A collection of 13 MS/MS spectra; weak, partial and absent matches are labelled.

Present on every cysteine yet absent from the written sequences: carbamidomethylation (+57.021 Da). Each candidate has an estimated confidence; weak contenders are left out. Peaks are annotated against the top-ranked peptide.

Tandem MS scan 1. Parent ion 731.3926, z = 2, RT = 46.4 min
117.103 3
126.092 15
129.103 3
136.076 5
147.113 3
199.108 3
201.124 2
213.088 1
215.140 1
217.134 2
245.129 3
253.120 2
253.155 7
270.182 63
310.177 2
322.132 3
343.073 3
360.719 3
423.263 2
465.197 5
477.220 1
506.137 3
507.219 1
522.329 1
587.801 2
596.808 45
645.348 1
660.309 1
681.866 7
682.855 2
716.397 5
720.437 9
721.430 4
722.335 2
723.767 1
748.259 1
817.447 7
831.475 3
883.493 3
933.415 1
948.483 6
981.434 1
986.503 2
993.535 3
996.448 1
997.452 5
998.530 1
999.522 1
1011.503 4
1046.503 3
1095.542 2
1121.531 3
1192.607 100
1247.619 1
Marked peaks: 147.113 (y1); 716.397 (y7); 817.447 (y8); 948.483 (y9); 1095.542 (y10); 1192.607 (y11); 596.808 (y11++); 270.182 (b2); 645.348 (b5); 129.103 (y1-H2O); 587.801 (y11-H2O++); 253.155 (b2-NH3); 217.134 (internal-PF-CO); 245.129 (internal-PF); 477.220 (internal-PFMT)
Sequence: (ac)-VKPFMTGAAEQIK (0.90); VK(ac)PFMTGAAEQIK (0.05)

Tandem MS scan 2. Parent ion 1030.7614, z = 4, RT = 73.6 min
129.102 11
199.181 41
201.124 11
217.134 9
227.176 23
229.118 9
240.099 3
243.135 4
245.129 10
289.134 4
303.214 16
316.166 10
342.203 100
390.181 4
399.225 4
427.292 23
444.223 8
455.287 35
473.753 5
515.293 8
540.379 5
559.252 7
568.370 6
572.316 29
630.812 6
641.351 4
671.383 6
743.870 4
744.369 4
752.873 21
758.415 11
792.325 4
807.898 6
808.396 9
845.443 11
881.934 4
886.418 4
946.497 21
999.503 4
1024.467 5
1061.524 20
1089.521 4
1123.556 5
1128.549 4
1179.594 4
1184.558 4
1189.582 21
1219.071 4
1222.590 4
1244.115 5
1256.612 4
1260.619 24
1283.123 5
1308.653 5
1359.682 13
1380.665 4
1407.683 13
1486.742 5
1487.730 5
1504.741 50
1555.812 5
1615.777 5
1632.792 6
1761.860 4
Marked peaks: 303.214 (y2); 515.293 (y4); 572.316 (y5); 671.383 (y6); 758.415 (y7); 845.443 (y8); 946.497 (y9); 473.753 (y9++); 1061.524 (y10); 1189.582 (y11); 1260.619 (y12); 630.812 (y12++); 1407.683 (y13); 1504.741 (y14); 752.873 (y14++); 1632.792 (y15); 1089.521 (y20++); 1380.665 (y25++); 1184.558 (y32+++); 227.176 (b2); 342.203 (b3); 455.287 (b4); 568.370 (b5); 1359.682 (b12); 1555.812 (b14); 1179.594 (b21++); 1244.115 (b22++); 129.102 (y1-H2O); 1486.742 (y14-H2O); 743.870 (y14-H2O++); 1615.777 (y15-NH3); 807.898 (y15-H2O++); 808.396 (y15-NH3++); 199.181 (a2); 427.292 (a4); 540.379 (a5); 201.124 (internal-LD-CO); 217.134 (internal-PF-CO); 229.118 (internal-LD); 243.135 (internal-EL); 245.129 (internal-PF); 289.134 (internal-CK); 316.166 (internal-PFA); 390.181 (internal-TCK); 399.225 (internal-DILG); 444.223 (internal-QPFA); 559.252 (internal-PFAQD); 744.369 (y14-H2O++ isotope)
Sequence: ILDILGETCKSEPVKEESSELEQPFAQDTSSVGPDRK as its M+1 isotope (0.90)

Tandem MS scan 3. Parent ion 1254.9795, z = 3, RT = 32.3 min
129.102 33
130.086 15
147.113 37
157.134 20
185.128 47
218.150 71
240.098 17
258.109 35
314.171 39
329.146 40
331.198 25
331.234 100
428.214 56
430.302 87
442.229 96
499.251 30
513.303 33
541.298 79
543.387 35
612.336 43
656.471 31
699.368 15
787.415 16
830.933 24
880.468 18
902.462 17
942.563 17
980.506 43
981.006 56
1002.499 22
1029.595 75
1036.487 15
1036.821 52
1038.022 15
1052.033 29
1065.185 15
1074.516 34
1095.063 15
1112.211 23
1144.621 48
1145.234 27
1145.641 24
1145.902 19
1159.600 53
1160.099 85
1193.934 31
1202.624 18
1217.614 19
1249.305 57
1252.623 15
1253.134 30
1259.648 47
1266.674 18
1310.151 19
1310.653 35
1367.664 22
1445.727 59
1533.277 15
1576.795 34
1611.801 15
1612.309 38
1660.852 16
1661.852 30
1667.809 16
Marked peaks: 147.113 (y1); 218.150 (y2); 331.234 (y3); 430.302 (y4); 543.387 (y5); 656.471 (y6); 942.563 (y9); 1029.595 (y10); 1144.621 (y11); 1259.648 (y12); 1445.727 (y13); 787.415 (y14++); 1660.852 (y15); 830.933 (y15++); 880.468 (y16++); 980.506 (y18++); 1038.022 (y19++); 1611.801 (y29++); 185.128 (b2); 314.171 (b3); 442.229 (b4); 541.298 (b5); 612.336 (b6); 699.368 (b7); 902.462 (b16++); 1002.499 (b18++); 1052.033 (b19++); 1159.600 (b21++); 1310.151 (b23++); 1367.664 (b24++); 129.102 (y1-H2O); 130.086 (y1-NH3); 157.134 (a2); 513.303 (a5); 1249.305 (precursor-NH3+++); 240.098 (internal-EQ-H2O); 258.109 (internal-EQ); 329.146 (internal-AEQ); 428.214 (internal-AEQV); 981.006 (y18++ isotope); 1160.099 (b21++ isotope); 1310.653 (b23++ isotope); 1612.309 (y29++ isotope); 1661.852 (y15 isotope)
Sequence: IAEQVASFQEEKSKLDAEVSKWDDSGNDIIVLAK (0.99)

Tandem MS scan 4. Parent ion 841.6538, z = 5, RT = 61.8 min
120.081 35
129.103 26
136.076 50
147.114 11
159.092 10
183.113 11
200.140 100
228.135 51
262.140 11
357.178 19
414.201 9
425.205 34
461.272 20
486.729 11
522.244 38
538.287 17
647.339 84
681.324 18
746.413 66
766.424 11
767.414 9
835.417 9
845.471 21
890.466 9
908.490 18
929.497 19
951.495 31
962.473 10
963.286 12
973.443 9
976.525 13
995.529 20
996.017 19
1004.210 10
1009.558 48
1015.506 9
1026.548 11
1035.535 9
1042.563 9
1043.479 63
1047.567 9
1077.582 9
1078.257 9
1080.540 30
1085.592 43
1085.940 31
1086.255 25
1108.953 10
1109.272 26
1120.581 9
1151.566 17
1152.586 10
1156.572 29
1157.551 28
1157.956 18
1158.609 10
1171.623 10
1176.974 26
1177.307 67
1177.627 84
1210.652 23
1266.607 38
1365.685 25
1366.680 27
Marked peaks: 147.114 (y1); 461.272 (y5); 647.339 (y7); 746.413 (y8); 845.471 (y9); 976.525 (y10); 1009.558 (y27+++); 1108.953 (y30+++); 1157.956 (y31+++); 1176.974 (y32+++); 228.135 (b2); 357.178 (b3); 414.201 (b4); 1120.581 (b29+++); 129.103 (y1-H2O); 200.140 (a2); 120.081 (immonium F); 136.076 (immonium Y); 1177.307 (y32+++ isotope)
Sequence: NLEGYVGFANLPNQVYRKSVKRGFEFTLMVVGESGLGK (0.90)

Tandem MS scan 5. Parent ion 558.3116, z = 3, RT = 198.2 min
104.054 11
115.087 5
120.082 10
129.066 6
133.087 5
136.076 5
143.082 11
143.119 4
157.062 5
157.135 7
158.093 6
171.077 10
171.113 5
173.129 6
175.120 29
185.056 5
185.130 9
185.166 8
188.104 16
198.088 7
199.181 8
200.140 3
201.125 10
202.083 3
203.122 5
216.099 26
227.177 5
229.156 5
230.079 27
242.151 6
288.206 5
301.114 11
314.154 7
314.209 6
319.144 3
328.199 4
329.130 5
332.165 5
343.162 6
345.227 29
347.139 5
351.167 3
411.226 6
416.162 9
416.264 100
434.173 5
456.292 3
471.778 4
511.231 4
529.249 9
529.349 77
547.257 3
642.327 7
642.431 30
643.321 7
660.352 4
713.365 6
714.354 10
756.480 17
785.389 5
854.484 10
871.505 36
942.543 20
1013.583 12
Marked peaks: 175.120 (y1); 288.206 (y2); 345.227 (y3); 416.264 (y4); 529.349 (y5); 642.431 (y6); 756.480 (y7); 871.505 (y8); 942.543 (y9); 471.778 (y9++); 1013.583 (y10); 216.099 (b2); 347.139 (b3); 434.173 (b4); 547.257 (b5); 158.093 (y1-NH3); 328.199 (y3-NH3); 854.484 (y8-NH3); 198.088 (b2-H2O); 329.130 (b3-H2O); 416.162 (b4-H2O); 529.249 (b5-H2O); 642.327 (b6-H2O); 643.321 (b6-NH3); 713.365 (b7-H2O); 714.354 (b7-NH3); 785.389 (b8-NH3); 188.104 (a2); 319.144 (a3); 115.087 (internal-AA-CO); 129.066 (internal-AG); 143.082 (internal-AA); 143.119 (internal-GL-CO); 157.135 (internal-LA-CO); 171.113 (internal-GL); 173.129 (internal-SL-CO); 185.130 (internal-LA); 199.181 (internal-LL-CO); 201.125 (internal-SL); 202.083 (internal-N(deam)N-CO); 227.177 (internal-LL); 230.079 (internal-N(deam)N); 242.151 (internal-LAG); 301.114 (internal-AN(deam)N); 314.154 (internal-MSL-H2O); 314.209 (internal-SLL); 332.165 (internal-MSL); 343.162 (internal-N(deam)NL); 104.054 (immonium M)
Sequence: NTMSLLAAN(deam)NLLAGLR (0.98)

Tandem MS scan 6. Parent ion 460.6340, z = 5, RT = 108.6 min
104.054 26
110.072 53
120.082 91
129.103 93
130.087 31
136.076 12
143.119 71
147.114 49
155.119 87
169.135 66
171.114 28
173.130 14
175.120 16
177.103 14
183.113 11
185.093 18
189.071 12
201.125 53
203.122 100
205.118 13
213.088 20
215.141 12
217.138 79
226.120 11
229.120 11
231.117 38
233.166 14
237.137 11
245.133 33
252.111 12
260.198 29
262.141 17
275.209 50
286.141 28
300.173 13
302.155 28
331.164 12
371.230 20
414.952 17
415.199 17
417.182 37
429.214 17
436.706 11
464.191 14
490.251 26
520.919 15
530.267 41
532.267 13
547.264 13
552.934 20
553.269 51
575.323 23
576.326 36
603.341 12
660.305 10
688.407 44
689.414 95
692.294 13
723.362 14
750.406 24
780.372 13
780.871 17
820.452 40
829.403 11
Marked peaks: 147.114 (y1); 275.209 (y2); 780.372 (y14++); 552.934 (y15+++); 245.133 (b2); 302.155 (b3); 530.267 (b5); 129.103 (y1-H2O); 130.087 (y1-NH3); 217.138 (a2); 252.111 (internal-GGH); 286.141 (internal-GLD); 417.182 (internal-MGLD); 464.191 (internal-PDGGH); 104.054 (immonium M); 110.072 (immonium H); 120.082 (immonium F); 780.871 (y14++ isotope)
Sequence: IMGLDLPDGGHLTHGFM(ox)TDKK (0.90)

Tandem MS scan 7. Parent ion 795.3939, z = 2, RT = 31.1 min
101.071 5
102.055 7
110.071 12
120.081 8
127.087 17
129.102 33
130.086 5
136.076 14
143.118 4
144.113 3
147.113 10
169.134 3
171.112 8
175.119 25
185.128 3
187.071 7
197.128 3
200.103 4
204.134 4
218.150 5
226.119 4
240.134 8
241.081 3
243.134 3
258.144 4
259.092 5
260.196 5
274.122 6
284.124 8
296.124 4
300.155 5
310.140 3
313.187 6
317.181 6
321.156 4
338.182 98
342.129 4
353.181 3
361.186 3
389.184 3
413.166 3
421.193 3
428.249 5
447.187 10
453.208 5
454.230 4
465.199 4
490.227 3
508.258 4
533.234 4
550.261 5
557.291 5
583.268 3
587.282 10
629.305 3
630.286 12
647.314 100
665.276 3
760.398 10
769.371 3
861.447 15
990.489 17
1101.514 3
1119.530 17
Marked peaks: 175.119 (y1); 338.182 (y2); 453.208 (y3); 550.261 (y4); 647.314 (y5); 760.398 (y6); 861.447 (y7); 990.489 (y8); 1119.530 (y9); 321.156 (y2-NH3); 533.234 (y4-NH3); 629.305 (y5-H2O); 630.286 (y5-NH3); 1101.514 (y9-H2O); 454.230 (b4-NH3); 583.268 (b5-NH3); 129.102 (a1); 187.071 (internal-GE); 240.134 (internal-EK-H2O); 241.081 (internal-EE-H2O); 258.144 (internal-EK); 259.092 (internal-EE); 310.140 (internal-PPD); 102.055 (immonium E); 136.076 (immonium Y)
Sequence: (carb)-LGEKEETIPPDYR (0.80); LGEK(carb)EETIPPDYR (0.20)

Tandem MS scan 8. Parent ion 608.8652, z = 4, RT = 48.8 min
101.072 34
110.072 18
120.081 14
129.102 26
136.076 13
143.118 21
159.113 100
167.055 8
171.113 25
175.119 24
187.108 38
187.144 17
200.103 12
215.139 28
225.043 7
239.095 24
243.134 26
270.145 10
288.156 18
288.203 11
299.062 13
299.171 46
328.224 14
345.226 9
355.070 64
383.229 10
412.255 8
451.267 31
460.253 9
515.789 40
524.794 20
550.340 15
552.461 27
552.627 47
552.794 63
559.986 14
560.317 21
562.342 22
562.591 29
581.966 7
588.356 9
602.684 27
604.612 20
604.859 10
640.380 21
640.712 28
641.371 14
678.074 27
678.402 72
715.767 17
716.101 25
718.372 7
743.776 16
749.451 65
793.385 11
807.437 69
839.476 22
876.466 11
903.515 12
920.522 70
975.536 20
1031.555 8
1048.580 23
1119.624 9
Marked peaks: 175.119 (y1); 345.226 (y3); 460.253 (y4); 641.371 (y11++); 839.476 (y15++); 559.986 (y15+++); 903.515 (y16++); 602.684 (y16+++); 640.380 (y17+++); 678.074 (y18+++); 715.767 (y19+++); 749.451 (y20+++); 562.342 (y20++++); 187.108 (b2); 288.156 (b3); 270.145 (b3-H2O); 383.229 (b4-H2O); 159.113 (a2); 604.612 (precursor-NH3++++); 328.224 (internal-TLL); 101.072 (immonium Q); 110.072 (immonium H); 560.317 (y15+++ isotope); 562.591 (y20++++ isotope); 604.859 (precursor-NH3++++ isotope); 640.712 (y17+++ isotope); 716.101 (y19+++ isotope)
Sequence: SVTLLIKGPNKHTLTQIKDAVR (0.99)

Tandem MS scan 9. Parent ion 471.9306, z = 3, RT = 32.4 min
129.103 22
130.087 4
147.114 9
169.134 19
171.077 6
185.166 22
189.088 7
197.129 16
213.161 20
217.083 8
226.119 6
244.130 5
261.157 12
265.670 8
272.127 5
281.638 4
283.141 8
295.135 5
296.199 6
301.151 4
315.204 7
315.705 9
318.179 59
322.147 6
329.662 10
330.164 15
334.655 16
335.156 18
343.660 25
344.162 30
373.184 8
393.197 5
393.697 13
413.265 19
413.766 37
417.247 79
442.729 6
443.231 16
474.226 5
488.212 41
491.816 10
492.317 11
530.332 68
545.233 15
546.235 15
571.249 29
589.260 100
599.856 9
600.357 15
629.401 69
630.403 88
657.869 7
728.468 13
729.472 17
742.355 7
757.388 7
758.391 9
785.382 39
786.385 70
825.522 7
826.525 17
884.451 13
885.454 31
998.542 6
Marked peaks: 147.114 (y1); 261.157 (y2); 318.179 (y3); 417.247 (y4); 530.332 (y5); 265.670 (y5++); 629.401 (y6); 315.204 (y6++); 728.468 (y7); 825.522 (y8); 413.265 (y8++); 373.184 (b3); 488.212 (b4); 589.260 (b5); 295.135 (b5++); 343.660 (b6++); 785.382 (b7); 393.197 (b7++); 884.451 (b8); 442.729 (b8++); 129.103 (y1-H2O); 130.087 (y1-NH3); 244.130 (y2-NH3); 301.151 (y3-NH3); 571.249 (b5-H2O); 334.655 (b6-H2O++); 757.388 (a7); 169.134 (internal-PV-CO); 185.166 (internal-VL-CO); 189.088 (internal-TD-CO); 197.129 (internal-PV); 213.161 (internal-VL); 217.083 (internal-TD); 296.199 (internal-PVV)
Sequence: RTDDTPVVLVGNK (0.99)

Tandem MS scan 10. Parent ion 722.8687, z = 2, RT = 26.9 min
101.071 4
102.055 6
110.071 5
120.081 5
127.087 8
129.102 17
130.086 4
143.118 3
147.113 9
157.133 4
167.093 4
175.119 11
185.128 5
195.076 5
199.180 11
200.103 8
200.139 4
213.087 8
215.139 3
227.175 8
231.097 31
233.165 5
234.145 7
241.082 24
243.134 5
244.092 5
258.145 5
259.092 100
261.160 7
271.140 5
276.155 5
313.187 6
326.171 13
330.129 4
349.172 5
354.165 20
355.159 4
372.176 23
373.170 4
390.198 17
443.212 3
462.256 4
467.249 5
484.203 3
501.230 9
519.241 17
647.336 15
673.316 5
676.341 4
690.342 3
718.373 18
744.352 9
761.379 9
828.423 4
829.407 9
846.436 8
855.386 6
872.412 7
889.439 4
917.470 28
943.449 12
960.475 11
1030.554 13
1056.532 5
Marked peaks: 147.113 (y1); 276.155 (y2); 390.198 (y3); 519.241 (y4); 690.342 (y5); 761.379 (y6); 889.439 (y7); 960.475 (y8); 259.092 (b2); 372.176 (b3); 129.102 (y1-H2O); 130.086 (y1-NH3); 258.145 (y2-H2O); 373.170 (y3-NH3); 501.230 (y4-H2O); 673.316 (y5-NH3); 744.352 (y6-NH3); 872.412 (y7-NH3); 943.449 (y8-NH3); 1056.532 (y9-NH3); 241.082 (b2-H2O); 354.165 (b3-H2O); 467.249 (b4-H2O); 102.055 (a1); 231.097 (a2); 157.133 (internal-LA-CO); 185.128 (internal-LA); 199.180 (internal-IL-CO); 200.103 (internal-AQ); 215.139 (internal-EI-CO); 227.175 (internal-IL); 243.134 (internal-EI); 244.092 (internal-EN); 271.140 (internal-AQA); 313.187 (internal-LAQ); 101.071 (immonium Q)
Sequence: EEILAQAK(carb)ENEK (0.99)

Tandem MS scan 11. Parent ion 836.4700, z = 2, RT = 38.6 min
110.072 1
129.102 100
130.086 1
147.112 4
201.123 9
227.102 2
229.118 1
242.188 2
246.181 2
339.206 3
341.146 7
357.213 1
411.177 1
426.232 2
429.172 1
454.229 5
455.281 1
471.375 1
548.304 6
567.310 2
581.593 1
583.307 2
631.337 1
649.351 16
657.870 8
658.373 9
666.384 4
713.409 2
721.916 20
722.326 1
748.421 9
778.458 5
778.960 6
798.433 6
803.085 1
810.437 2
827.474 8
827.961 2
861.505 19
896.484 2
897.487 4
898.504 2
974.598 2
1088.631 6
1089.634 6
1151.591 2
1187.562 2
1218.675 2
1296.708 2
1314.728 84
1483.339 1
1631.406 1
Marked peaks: 147.112 (y1); 246.181 (y2); 548.304 (y6); 649.351 (y7); 748.421 (y8); 861.505 (y9); 974.598 (y10); 1088.631 (y11); 1314.728 (y13); 657.870 (y13++); 721.916 (y14++); 778.458 (y15++); 229.118 (b2); 357.213 (b3); 583.307 (b5); 810.437 (b7); 129.102 (y1-H2O); 130.086 (y1-NH3); 631.337 (y7-H2O); 1296.708 (y13-H2O); 339.206 (b3-H2O); 201.123 (a2); 227.102 (internal-PE); 242.188 (internal-LK); 341.146 (internal-PEN); 454.229 (internal-PENI); 567.310 (internal-PENIL); 666.384 (internal-PENILV); 658.373 (y13++ isotope); 778.960 (y15++ isotope); 1089.634 (y11 isotope)
Sequence: DLKPENILVTSGGTVK as its M+1 isotope (0.90)

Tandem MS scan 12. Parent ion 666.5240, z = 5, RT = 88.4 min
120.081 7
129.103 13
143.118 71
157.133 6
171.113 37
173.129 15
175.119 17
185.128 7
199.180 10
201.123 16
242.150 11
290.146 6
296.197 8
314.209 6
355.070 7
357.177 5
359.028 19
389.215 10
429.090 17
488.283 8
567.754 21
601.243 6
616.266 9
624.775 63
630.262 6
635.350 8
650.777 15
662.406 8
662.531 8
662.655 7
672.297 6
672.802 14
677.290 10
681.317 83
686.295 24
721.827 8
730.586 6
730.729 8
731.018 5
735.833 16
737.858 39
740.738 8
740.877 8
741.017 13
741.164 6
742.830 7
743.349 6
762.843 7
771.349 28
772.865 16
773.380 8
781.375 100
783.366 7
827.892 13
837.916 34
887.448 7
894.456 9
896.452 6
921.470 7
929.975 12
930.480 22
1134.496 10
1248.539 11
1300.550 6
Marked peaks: 175.119 (y1); 290.146 (y2); 389.215 (y3); 488.283 (y4); 635.350 (y5); 1134.496 (y9); 567.754 (y9++); 1248.539 (y10); 624.775 (y10++); 681.317 (y11++); 737.858 (y12++); 781.375 (y13++); 837.916 (y14++); 894.456 (y15++); 929.975 (y16++); 171.113 (b2); 242.150 (b3); 357.177 (b4); 896.452 (b9); 1300.550 (b12); 650.777 (b12++); 686.295 (b13++); 735.833 (b14++); 771.349 (b15++); 827.892 (b16++); 616.266 (y10-NH3++); 672.802 (y11-NH3++); 772.865 (y13-NH3++); 921.470 (y16-NH3++); 677.290 (b13-H2O++); 762.843 (b15-NH3++); 143.118 (a2); 157.133 (internal-LA-CO); 173.129 (internal-LS-CO); 185.128 (internal-LA); 201.123 (internal-LS); 296.197 (internal-LLS-H2O); 314.209 (internal-LLS); 120.081 (immonium F); 930.480 (y16++ isotope)
Sequence: GLADKQGPEECDAVALLSLINSCDHFVVDR (0.99)

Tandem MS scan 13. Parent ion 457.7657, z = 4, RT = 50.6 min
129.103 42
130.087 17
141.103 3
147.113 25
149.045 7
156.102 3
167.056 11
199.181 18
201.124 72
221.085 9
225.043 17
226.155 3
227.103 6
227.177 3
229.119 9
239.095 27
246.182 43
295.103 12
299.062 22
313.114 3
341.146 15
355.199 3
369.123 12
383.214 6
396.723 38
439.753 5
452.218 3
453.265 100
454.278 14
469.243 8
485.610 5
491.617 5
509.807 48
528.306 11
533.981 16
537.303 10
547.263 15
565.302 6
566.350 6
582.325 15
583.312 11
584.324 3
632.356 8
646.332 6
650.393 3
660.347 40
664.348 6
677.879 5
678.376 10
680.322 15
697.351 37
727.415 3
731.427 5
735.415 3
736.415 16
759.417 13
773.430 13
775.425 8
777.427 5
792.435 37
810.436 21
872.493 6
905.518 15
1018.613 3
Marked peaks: 147.113 (y1); 246.182 (y2); 735.415 (y6); 792.435 (y7); 396.723 (y7++); 905.518 (y8); 453.265 (y8++); 1018.613 (y9); 509.807 (y9++); 566.350 (y10++); 736.415 (y13++); 533.981 (y14+++); 229.119 (b2); 583.312 (b5); 697.351 (b6); 810.436 (b7); 727.415 (b13++); 129.103 (y1-H2O); 130.087 (y1-NH3); 565.302 (b5-H2O); 680.322 (b6-NH3); 201.124 (a2); 199.181 (internal-LL-CO); 226.155 (internal-KP); 227.103 (internal-PE); 227.177 (internal-LL); 341.146 (internal-PEN); 355.199 (internal-KPE); 469.243 (internal-KPEN)
Sequence: DIKPENLLLGFRGEVK (0.99)

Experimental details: Sample source (organism): Homo sapiens. The protease used was trypsin. Fragmentation technique: HCD.